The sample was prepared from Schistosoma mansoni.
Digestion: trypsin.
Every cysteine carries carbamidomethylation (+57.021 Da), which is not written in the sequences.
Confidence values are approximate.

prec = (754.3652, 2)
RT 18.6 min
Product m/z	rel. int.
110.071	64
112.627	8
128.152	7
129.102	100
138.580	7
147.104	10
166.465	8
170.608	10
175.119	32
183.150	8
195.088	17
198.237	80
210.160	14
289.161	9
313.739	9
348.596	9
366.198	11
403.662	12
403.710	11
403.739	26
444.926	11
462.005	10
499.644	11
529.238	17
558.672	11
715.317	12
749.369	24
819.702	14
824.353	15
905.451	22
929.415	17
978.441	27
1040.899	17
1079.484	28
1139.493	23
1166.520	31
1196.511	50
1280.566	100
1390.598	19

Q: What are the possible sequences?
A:
1) KVNSTNDNNQFAR, 99%

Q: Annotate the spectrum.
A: 175.119 (y(1)), 210.160 (b(2)-H2O), 749.369 (y(6)), 978.441 (y(8)), 1079.484 (y(9)), 1166.520 (y(10)), 1280.566 (y(11))

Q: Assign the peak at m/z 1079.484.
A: Peak at m/z 1079.484, assigned y(9): the last 9 residues (TNDNNQFAR), charge 1+.

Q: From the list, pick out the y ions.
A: y1, y6, y8, y9, y10 and y11.

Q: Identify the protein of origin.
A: DH domain-containing protein (A0A3Q0KRP4), residues 488 to 500.

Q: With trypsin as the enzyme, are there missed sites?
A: 1, on the C-terminal side of K1.